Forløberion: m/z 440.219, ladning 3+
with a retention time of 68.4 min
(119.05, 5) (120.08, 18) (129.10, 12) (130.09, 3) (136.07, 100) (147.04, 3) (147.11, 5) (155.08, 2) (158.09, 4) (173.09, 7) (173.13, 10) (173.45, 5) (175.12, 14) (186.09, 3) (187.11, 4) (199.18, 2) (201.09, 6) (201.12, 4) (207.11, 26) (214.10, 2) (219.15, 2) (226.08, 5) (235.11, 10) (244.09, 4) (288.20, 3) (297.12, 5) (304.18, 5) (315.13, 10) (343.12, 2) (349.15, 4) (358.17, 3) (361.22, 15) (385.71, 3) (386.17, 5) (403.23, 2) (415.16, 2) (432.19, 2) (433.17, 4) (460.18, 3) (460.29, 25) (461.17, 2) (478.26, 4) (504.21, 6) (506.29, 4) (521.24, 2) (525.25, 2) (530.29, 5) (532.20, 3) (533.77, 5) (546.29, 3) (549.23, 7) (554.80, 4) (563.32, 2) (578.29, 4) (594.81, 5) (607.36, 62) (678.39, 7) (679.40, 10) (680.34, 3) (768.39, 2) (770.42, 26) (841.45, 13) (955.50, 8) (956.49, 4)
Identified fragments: 175.12: y1 +R, 361.22: y2 +K(cm), 460.29: y3 +V, 607.36: y4 +F, 304.18: y4²⁺, 770.42: y5 +Y, 385.71: y5²⁺, 841.45: y6 +A, 955.50: y7 +N, 478.26: y7²⁺, 578.29: y9²⁺ +AE, 235.11: b2 +YA, 549.23: b5 +ENA, 158.09: y1-NH3, 533.77: y8-H2O²⁺, 460.18: b4-H2O, 461.17: b4-NH3, 532.20: b5-NH3, 207.11: a2, 521.24: a5, 173.09: int(AE-CO), 186.09: int(NA), 201.09: int(AE), 226.08: int(EN-H2O), 244.09: int(EN), 297.12: int(AEN-H2O), 315.13: int(AEN), 349.15: int(NAY), 386.17: int(AENA), 120.08: imm F, 136.07: imm Y
Proposed sequence: YAENAYFVK(cm)R - 0.75
Observed mass: 1317.635 Da

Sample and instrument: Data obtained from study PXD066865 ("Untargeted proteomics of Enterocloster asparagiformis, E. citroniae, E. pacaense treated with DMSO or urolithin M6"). Conditions of this sample: material: cell lysate; treatment: vehicle (DMSO); time: 4 h. The proteins had been digested by trypsin. Instrument = Orbitrap Fusion.